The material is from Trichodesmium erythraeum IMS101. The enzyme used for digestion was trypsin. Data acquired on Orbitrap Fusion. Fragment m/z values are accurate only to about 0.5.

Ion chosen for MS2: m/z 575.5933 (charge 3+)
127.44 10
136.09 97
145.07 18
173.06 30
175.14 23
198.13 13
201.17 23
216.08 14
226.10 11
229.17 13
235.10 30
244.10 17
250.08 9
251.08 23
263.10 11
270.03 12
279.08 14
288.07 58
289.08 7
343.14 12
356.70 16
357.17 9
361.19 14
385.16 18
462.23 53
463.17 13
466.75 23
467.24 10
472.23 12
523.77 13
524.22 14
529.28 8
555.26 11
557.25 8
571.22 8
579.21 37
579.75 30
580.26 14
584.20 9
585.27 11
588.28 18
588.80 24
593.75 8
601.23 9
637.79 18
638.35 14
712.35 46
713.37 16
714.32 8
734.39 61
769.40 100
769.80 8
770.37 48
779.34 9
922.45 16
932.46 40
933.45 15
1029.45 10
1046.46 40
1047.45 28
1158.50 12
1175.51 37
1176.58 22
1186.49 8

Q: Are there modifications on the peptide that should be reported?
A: None to report.

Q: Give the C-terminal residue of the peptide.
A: Arginine, symbol R.

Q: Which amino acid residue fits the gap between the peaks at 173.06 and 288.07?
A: The gap amounts to 115.01; the matching residue is aspartate (D) at residue mass 115.03.

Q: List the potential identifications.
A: DGDYVENYGHITWR
Est. probability: 0.99
Could also be: none close

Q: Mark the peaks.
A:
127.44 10 unknown
136.09 97 Y immonium
145.07 18 a2
173.06 30 b2
175.14 23 y1
198.13 13 unknown
201.17 23 unknown
216.08 14 unknown
226.10 11 unknown
229.17 13 unknown
235.10 30 unknown
244.10 17 unknown
250.08 9 unknown
251.08 23 unknown
263.10 11 unknown
270.03 12 b3-H2O
279.08 14 unknown
288.07 58 b3
289.08 7 unknown
343.14 12 y2-H2O
356.70 16 y5^2
357.17 9 unknown
361.19 14 y2
385.16 18 y6^2
462.23 53 y3
463.17 13 y3 13C
466.75 23 y7^2
467.24 10 unknown
472.23 12 unknown
523.77 13 unknown
524.22 14 y8^2
529.28 8 unknown
555.26 11 unknown
557.25 8 y4-H2O
571.22 8 unknown
579.21 37 unknown
579.75 30 unknown
580.26 14 unknown
584.20 9 unknown
585.27 11 unknown
588.28 18 y9^2
588.80 24 unknown
593.75 8 unknown
601.23 9 unknown
637.79 18 y10^2
638.35 14 unknown
712.35 46 y5
713.37 16 y5 13C
714.32 8 unknown
734.39 61 unknown
769.40 100 y6
769.80 8 unknown
770.37 48 unknown
779.34 9 unknown
922.45 16 unknown
932.46 40 y7
933.45 15 y7 13C
1029.45 10 y8-NH3
1046.46 40 y8
1047.45 28 y8 13C
1158.50 12 y9-NH3
1175.51 37 y9
1176.58 22 y9 13C
1186.49 8 unknown

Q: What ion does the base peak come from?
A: The m/z 769.40 peak is y6, meaning the last 6 residues (GHITWR), charge 1+.

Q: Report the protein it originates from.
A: Radical SAM (Tery_4389, Q10WJ6), residues 61 to 74.